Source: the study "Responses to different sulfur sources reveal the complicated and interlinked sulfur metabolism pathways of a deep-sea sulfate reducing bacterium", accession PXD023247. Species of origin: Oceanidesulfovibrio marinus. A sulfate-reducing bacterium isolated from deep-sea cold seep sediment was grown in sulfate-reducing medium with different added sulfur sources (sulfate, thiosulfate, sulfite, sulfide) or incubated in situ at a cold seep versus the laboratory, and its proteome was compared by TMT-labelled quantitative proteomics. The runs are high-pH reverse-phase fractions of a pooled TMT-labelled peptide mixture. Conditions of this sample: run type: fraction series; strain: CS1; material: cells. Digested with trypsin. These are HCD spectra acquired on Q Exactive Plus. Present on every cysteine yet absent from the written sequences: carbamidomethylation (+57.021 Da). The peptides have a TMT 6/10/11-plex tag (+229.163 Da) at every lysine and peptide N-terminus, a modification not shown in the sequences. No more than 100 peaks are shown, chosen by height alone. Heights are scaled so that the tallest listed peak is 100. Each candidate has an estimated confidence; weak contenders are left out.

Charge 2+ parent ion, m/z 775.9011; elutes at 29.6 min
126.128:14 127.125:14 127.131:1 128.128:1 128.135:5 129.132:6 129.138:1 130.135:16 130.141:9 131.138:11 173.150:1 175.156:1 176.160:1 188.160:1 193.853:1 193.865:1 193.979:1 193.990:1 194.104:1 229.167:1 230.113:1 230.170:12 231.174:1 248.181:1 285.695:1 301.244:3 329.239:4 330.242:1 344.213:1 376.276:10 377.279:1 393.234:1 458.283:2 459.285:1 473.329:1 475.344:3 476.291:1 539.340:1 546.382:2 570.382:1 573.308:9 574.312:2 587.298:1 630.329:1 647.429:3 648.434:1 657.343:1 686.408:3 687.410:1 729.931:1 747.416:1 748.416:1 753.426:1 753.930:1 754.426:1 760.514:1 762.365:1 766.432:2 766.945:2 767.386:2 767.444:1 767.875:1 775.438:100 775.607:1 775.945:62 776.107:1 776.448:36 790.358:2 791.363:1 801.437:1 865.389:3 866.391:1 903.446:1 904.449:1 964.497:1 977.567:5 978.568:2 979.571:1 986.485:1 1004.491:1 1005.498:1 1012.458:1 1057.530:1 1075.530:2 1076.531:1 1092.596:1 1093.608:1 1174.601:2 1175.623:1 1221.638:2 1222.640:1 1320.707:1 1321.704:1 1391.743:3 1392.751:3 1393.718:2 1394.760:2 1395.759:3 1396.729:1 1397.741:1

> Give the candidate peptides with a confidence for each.
NNEYDFYK (99%)

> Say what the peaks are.
y_1 +K (376.276), y_2 +Y (539.340), y_3 +F (686.408), y_4 +D (801.437), y_5 +Y (964.497), b_1 +N (344.213), b_3 +NE (587.298), b_5 +YD (865.389), b_6 +F (1012.458), y_6-H2O (1075.530), precursor-NH3++ (767.386), tag ion (230.170), reporter ion (126.128), reporter ion (127.125), reporter ion (127.131), reporter ion (128.128), reporter ion (128.135), reporter ion (129.132), reporter ion (129.138), reporter ion (130.135), reporter ion (130.141), reporter ion (131.138), tag ion 13C (231.174), y_1 13C (377.279), y_3 13C (687.410), b_5 13C (866.391), y_6-H2O 13C (1076.531)
Probable co-eluting peptide: VEDGCITAVK [z=2] - b_2 (458.283), y_2 (475.344), y_3 (546.382), b_3 (573.308), b_4 (630.329), y_4 (647.429), y_5 (760.514), b_5 (790.358), b_6 (903.446), y_7 (977.567), b_7 (1004.491), y_8 (1092.596), b_9 (1174.601), y_9 (1221.638)